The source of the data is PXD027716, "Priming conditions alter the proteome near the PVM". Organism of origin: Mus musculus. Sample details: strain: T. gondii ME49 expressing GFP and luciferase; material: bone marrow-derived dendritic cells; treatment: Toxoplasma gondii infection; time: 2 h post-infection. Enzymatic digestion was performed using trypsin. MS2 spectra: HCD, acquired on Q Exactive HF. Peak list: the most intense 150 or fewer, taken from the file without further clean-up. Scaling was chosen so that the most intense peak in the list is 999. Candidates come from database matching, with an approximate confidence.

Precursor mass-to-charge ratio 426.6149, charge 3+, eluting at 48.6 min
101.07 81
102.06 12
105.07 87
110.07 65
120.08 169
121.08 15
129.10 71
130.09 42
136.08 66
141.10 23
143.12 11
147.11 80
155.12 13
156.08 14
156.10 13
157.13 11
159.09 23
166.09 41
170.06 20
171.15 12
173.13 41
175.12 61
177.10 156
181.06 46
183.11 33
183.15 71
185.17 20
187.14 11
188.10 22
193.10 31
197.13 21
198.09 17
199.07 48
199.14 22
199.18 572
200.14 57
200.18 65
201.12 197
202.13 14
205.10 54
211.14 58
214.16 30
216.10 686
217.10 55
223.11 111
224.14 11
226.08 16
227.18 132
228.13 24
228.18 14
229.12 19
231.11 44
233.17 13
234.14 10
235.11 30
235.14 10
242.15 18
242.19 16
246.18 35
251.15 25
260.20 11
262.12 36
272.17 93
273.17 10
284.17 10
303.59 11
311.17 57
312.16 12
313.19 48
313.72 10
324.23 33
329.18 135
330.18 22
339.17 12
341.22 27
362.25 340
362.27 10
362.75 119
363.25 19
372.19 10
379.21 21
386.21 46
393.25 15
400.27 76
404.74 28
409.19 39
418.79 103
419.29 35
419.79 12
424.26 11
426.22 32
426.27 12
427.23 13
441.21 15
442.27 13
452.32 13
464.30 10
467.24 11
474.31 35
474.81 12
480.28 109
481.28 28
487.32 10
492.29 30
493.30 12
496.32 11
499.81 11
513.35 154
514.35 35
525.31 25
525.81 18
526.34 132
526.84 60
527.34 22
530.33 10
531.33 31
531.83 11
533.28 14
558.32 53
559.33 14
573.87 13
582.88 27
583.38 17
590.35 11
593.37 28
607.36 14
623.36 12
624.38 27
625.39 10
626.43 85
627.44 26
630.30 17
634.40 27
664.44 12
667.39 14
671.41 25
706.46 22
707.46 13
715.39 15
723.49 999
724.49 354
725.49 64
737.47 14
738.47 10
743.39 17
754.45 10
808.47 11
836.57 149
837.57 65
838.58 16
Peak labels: 175.12 [y1 +R]; 272.17 [y2 +P]; 400.27 [y3 +K]; 513.35 [y4 +L]; 626.43 [y5 +I]; 313.72 [y5²⁺]; 723.49 [y6 +P]; 362.25 [y6²⁺]; 836.57 [y7 +L]; 418.79 [y7²⁺]; 526.34 [y9²⁺ +SQ]; 582.88 [y10²⁺ +L]; 227.18 [b2 +LL]; 442.27 [b4 +SQ]; 496.32 [y4-NH3]; 706.46 [y6-NH3]; 474.31 [y8-NH3²⁺]; 573.87 [y10-H2O²⁺]; 424.26 [b4-H2O]; 634.40 [b6-H2O]; 199.18 [a2]; 173.13 [int LS-CO]; 183.11 [int LS-H2O]; 183.15 [int LP-CO]; 188.10 [int SQ-CO]; 198.09 [int SQ-H2O]; 201.12 [int LS]; 211.14 [int LP]; 214.16 [int QL-CO]; 216.10 [int SQ]; 242.15 [int QL]; 242.19 [int LK]; 311.17 [int LSQ-H2O]; 324.23 [int LPI]; 329.18 [int LSQ]; 452.32 [int PILK]; 101.07 [imm(Q)]; 200.18 [a2 isotope]; 202.13 [int LS isotope]; 217.10 [int SQ isotope]; 228.18 [b2 isotope]; 273.17 [y2 isotope]; 330.18 [int LSQ isotope]; 362.75 [y6²⁺ isotope]; 363.25 [y6²⁺ 2nd isotope]; 419.29 [y7²⁺ isotope]; 419.79 [y7²⁺ 2nd isotope]; 474.81 [y8-NH3²⁺ isotope]; 514.35 [y4 isotope]; 526.84 [y9²⁺ isotope]; 583.38 [y10²⁺ isotope]; 627.44 [y5 isotope]; 707.46 [y6-NH3 isotope]; 724.49 [y6 isotope]; 725.49 [y6 2nd isotope]; 837.57 [y7 isotope]; 838.58 [y7 2nd isotope]
Candidate: LLSQLPILKPR
Confidence in the match: 0.99
Could also be: -
Modifications: none | Mass error: -0.2 ppm | Intensity explained: 68% | Cleavages seen: 9 of 10 | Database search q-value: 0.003 | Protein: Nitric oxide synthase, inducible (Nos2, P29477) | Protein's organism: Mus musculus | Cleavage: one end was not made by the enzyme | Residues the ladder does not order: S3-Q4